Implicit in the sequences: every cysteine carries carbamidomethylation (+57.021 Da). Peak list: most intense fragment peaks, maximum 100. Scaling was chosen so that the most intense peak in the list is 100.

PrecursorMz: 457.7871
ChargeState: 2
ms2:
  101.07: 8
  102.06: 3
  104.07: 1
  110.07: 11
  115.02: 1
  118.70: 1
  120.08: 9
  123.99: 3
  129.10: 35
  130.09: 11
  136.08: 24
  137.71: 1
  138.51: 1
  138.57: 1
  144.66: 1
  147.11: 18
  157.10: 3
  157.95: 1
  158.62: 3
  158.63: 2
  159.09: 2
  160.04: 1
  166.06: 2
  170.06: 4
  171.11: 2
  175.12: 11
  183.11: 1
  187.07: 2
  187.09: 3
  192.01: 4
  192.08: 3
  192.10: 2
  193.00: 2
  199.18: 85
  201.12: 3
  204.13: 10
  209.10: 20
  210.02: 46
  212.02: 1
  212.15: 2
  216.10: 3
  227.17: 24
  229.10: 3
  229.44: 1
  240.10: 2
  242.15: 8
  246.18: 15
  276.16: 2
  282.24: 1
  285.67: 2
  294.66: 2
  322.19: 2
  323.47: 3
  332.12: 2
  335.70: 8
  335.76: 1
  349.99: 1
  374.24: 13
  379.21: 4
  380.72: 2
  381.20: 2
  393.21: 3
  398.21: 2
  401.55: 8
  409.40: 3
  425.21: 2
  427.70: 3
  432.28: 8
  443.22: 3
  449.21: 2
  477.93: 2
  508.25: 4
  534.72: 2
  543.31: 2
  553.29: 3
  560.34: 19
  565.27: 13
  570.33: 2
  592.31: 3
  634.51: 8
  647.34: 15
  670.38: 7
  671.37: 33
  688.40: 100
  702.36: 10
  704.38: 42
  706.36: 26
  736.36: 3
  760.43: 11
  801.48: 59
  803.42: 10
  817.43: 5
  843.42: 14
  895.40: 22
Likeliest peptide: ILQQSVVK
Confidence: 0.99
Close rivals: -
Protein match: Phosducin-like protein 3 (PDCL3, Q9H2J4)
Protein positions: 39-46
Residues the ladder does not order: none
Fragment assignments: 147.11 (y1); 246.18 (y2); 432.28 (y4); 560.34 (y5); 688.40 (y6); 801.48 (y7); 227.17 (b2); 570.33 (b5); 129.10 (y1-H2O); 130.09 (y1-NH3); 543.31 (y5-NH3); 670.38 (y6-H2O); 671.37 (y6-NH3); 335.70 (y6-H2O 2+); 553.29 (b5-NH3); 199.18 (a2); 216.10 (internal QS); 242.15 (internal LQ); 101.07 (imm. Q)

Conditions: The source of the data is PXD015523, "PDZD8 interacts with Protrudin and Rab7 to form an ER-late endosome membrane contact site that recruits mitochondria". The biological source of the sample is Homo sapiens. For digestion, trypsin was used. Spectrometer: Q Exactive Plus. Peaks come from MaxQuant's processed lists, in which most multiply charged fragments are given as 1+.